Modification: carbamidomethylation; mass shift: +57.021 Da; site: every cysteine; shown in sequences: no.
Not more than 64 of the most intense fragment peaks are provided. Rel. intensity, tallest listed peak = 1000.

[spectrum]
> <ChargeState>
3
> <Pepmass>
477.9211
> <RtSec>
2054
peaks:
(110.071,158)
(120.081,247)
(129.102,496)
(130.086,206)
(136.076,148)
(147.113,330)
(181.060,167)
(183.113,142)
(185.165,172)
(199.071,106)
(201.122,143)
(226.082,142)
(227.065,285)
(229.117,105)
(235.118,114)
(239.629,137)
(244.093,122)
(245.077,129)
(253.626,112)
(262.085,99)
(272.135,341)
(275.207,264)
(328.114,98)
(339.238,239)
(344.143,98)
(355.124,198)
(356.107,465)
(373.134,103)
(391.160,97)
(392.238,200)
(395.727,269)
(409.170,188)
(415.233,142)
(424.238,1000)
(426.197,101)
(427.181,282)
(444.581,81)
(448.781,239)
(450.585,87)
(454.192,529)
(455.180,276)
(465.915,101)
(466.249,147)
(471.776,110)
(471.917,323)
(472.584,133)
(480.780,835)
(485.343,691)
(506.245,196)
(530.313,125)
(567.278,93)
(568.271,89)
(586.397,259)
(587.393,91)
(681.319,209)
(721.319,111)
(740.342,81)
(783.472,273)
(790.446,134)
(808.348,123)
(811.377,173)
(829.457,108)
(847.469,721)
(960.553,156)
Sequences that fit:
1. QDEVLGGM[Oxidation]TPLKK - 99%
Modified residues: oxidation on M8
Molecular formula: C61H106N16O21S
Calculated monoisotopic mass: 1430.7439 Da
Bonds covered: 8 of 12
Order not shown by the fragments: Q1-D2, G7-T9, P10-L11
Interpreted peaks:
* 147.113 = y1
* 275.207 = y2
* 485.343 = y4
* 790.446 = y7
* 395.727 = y7(2+)
* 847.469 = y8
* 424.238 = y8(2+)
* 960.553 = y9
* 480.780 = y9(2+)
* 530.313 = y10(2+)
* 244.093 = b2
* 373.134 = b3
* 129.102 = y1-H2O
* 130.086 = y1-NH3
* 783.472 = y8-CH4SO
* 829.457 = y8-H2O
* 392.238 = y8-CH4SO(2+)
* 415.233 = y8-H2O(2+)
* 448.781 = y9-CH4SO(2+)
* 471.776 = y9-H2O(2+)
* 226.082 = b2-H2O
* 227.065 = b2-NH3
* 355.124 = b3-H2O
* 356.107 = b3-NH3
* 454.192 = b4-H2O
* 455.180 = b4-NH3
* 567.278 = b5-H2O
* 681.319 = b7-H2O
* 471.917 = prec-H2O(3+)
* 201.122 = EV-CO internal
* 229.117 = EV internal
* 245.077 = DE internal
* 262.085 = GGM[Oxidation] internal
* 339.238 = PLK internal
* 344.143 = DEV internal

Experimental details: The material is from Homo sapiens. These are HCD spectra.